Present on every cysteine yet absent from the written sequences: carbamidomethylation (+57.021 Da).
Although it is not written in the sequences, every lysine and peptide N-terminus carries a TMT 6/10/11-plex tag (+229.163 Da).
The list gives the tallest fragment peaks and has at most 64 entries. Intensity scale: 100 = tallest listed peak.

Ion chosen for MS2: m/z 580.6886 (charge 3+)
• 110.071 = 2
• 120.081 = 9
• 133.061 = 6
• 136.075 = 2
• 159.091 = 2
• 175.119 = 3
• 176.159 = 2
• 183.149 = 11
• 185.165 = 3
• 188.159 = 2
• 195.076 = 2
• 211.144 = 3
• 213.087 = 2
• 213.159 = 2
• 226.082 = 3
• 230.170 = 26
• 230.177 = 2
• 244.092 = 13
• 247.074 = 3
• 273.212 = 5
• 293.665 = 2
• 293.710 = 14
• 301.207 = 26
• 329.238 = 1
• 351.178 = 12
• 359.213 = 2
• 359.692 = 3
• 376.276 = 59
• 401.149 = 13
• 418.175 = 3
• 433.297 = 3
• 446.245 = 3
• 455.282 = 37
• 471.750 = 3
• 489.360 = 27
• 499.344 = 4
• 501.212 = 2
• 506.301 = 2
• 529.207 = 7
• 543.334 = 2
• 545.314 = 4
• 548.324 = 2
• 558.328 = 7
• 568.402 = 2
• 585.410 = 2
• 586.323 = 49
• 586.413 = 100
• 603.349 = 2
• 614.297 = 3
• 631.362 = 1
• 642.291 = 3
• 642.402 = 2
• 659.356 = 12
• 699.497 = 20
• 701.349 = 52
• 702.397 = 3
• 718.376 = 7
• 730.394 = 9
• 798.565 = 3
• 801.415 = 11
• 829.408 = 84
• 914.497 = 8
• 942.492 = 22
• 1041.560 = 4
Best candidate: APGMDQLVLPIK (0.99)
PTMs: only the fixed ones
Chemical formula: C74[13C]8H140N16[15N]2O20S
Precursor mass error: +1.1 ppm
Intensity explained: 83%
Cleavages seen: 10 of 11
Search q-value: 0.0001
Measured neutral mass: 1739.044 Da
Peak labels:
586.41: y3
829.41: b6
376.28: y1
701.35: b5
586.32: b4
455.28: b3
489.36: y2
301.21: b1
230.17: cleaved tag
942.49: b7
699.50: y4
293.71: y3^2
401.15: int. PGMD
244.09: int. DQ
801.42: a6
183.15: int. LP-CO
914.50: a7
558.33: a4
529.21: int. PGMDQ
273.21: a1
1041.56: b8
211.14: int. LP
247.07: int. MD
798.57: y5
185.17: int. LV-CO
642.29: int. PGMDQL
568.40: y3-H2O
213.16: int. LV

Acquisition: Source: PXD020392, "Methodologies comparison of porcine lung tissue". Organism of origin: Sus scrofa domesticus. Lung proteins extracted by boiling in SDS/NP-40 lysis buffer, BCA and in-gel quantitation, TMT 11-plex labelling, peptide fractionation, Orbitrap LC-MS with MS2, SPS-MS3 or RTS-MS3 acquisition. Conditions of this sample: material: lung tissue; tmt mix: control and hydrogen sulfide inhalation lung samples; fraction: fraction 4. The protease used was trypsin. Instrument: Orbitrap Fusion Lumos, HCD.